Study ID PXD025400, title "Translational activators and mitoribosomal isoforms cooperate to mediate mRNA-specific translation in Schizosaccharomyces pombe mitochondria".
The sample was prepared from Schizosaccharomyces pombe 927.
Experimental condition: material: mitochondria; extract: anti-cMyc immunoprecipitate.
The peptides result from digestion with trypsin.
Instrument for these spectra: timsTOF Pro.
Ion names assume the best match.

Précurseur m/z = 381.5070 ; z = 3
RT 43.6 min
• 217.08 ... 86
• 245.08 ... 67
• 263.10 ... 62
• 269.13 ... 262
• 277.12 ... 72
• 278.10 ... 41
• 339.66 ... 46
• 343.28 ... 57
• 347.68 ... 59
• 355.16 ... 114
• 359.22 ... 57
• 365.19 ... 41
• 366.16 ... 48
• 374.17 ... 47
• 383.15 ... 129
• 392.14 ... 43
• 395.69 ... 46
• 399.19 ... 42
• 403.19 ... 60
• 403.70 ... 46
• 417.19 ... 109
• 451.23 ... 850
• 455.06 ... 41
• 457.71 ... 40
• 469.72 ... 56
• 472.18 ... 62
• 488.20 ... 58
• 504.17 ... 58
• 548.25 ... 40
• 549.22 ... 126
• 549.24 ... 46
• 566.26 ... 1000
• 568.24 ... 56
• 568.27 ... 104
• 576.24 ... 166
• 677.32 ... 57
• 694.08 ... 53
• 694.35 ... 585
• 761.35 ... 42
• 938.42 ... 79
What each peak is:
DE-CO internal	217.08
DE internal	245.08
FD internal	263.10
y5(2+)	347.68
FDE internal	392.14
y6-H2O(2+)	403.19
y3	451.23
y7(2+)	469.72
DEKD internal	488.20
y4-H2O	548.25
y4-NH3	549.22
y4	566.26
y5-NH3	677.32
y5	694.35
y7	938.42
Proposed peptides:
1. GFDEKDFER, 0.99
Mods: none
Chemical formula: C50H71N13O18
Calculated monoisotopic mass: 1141.5040 Da
Mass error: -4.2 ppm
Bond coverage: 4 of 8
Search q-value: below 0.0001
Protein's organism: Schizosaccharomyces pombe
Order not fixed by the main ion series: G1-F2, D3-E4, F7-R9